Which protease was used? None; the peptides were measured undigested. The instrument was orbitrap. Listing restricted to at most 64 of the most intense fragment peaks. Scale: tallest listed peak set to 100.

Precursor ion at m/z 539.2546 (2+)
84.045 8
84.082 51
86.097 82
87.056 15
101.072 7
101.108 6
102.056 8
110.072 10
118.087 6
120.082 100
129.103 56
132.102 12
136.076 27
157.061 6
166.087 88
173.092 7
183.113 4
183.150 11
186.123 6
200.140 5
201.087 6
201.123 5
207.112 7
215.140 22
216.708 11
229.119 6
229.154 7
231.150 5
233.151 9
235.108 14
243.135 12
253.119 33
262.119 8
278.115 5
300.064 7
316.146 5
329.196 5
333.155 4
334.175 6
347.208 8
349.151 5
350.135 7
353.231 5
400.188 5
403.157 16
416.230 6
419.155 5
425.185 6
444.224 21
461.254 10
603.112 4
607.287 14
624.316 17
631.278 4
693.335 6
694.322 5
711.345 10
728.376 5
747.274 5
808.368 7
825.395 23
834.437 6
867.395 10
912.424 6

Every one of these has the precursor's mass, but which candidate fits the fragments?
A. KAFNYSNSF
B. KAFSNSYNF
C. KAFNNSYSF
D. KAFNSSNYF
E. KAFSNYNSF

KAFNYSNSF, listed as A.

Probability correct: 0.99
Annotation:
immonium K-NH3	84.08
immonium N	87.06
a1	101.11
immonium F	120.08
immonium Y	136.08
y1	166.09
b2-NH3	183.11
b2	200.14
y2-H2O	235.11
y2	253.12
int. FN	262.12
int. NY	278.12
b3-H2O	329.20
int. AFN	333.16
b3	347.21
y3-H2O	349.15
y3-NH3	350.14
int. FNY	425.19
b4-NH3	444.22
b4	461.25
b5-NH3	607.29
b5	624.32
b6-H2O	693.34
b6-NH3	694.32
b6	711.35
b7-NH3	808.37
b7	825.40
b8	912.42